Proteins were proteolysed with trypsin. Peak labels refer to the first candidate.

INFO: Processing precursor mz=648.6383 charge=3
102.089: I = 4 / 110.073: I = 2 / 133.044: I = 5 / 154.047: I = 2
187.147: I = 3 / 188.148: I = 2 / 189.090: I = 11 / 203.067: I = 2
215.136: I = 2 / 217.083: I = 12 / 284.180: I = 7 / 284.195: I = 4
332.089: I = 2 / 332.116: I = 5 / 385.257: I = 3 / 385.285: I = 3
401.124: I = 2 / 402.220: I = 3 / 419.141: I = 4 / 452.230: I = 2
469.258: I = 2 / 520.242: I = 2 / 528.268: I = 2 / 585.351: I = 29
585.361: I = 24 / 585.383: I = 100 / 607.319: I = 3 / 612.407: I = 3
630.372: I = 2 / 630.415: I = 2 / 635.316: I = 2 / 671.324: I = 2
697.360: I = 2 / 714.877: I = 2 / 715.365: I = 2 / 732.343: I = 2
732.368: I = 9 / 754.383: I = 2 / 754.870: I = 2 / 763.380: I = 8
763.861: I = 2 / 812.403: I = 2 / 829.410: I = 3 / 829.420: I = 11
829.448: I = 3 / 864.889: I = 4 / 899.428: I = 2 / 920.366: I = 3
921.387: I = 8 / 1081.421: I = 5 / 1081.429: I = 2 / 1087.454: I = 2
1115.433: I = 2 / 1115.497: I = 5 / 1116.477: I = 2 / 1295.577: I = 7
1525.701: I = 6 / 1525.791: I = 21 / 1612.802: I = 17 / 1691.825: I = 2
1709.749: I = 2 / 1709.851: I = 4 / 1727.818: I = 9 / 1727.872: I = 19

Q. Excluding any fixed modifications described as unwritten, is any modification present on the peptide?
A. No, none.

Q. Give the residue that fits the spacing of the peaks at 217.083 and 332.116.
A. The gap is 115.033, which matches aspartate (D), residue mass 115.027.

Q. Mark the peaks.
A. 1525.791 = y15, 1612.802 = y16, 217.083 = b2, 189.090 = a2, 829.420 = y9, 732.368 = y8, 1727.818 = y17, 763.380 = y15++, 332.116 = b3, 1115.497 = b10, 1709.851 = y17-H2O, 419.141 = b4, 607.319 = y12++, 635.316 = y7, 697.360 = internal PSQRPM, 714.877 = y14++, 469.258 = internal PSQR, 671.324 = y13++, 401.124 = b4-H2O, 754.383 = y15-H2O++, 520.242 = y11-H2O++, 754.870 = y15-NH3++, 812.403 = y9-NH3, 715.365 = y8-NH3

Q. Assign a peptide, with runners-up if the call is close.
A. SEDSPSQRPMPPTGSGGTR, 0.99

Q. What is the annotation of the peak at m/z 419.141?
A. The ion observed at m/z 419.141 is b4. It represents the first 4 residues (SEDS), charge 1+.